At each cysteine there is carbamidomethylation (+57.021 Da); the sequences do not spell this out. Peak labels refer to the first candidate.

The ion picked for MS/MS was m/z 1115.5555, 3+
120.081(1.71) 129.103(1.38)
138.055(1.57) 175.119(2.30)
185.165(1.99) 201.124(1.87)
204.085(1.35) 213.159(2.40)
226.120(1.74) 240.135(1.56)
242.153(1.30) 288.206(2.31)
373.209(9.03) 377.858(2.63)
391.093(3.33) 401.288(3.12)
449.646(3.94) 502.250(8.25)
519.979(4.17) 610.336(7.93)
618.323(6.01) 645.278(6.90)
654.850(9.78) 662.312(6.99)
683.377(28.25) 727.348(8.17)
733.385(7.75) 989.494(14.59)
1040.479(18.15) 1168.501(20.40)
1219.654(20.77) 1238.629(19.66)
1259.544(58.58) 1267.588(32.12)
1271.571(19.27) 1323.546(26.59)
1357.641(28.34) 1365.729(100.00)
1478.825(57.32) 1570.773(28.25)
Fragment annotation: {"y3 +PEK": 373.21, "y4 +E": 502.25, "y11": 1323.55, "b2 +VI": 213.16, "b13 2+": 654.85, "b14 +G": 1365.73, "b14 2+": 683.38, "b15 +L": 1478.83, "y1-H2O": 129.10, "y11-CH4SO": 1259.54, "b12-H2O": 1219.65, "b12-H2O 2+": 610.34, "a2": 185.17, "internal IS": 201.12}
Peptide call: VIISAIEHSTSVAGLVLTTEGMM(ox)VEEEEPEK (prob. 0.35); VIISAIEHSTSVAGLVLTTEGM(ox)MVEEEEPEK (prob. 0.25); anything else (prob. 0.40)
The doubt is over which residue is modified.

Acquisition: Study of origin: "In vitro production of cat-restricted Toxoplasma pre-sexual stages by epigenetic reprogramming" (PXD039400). Organisms in this study: Homo sapiens and Toxoplasma gondii RH. Protein digestion was performed with trypsin. Source instrument: Q Exactive HF.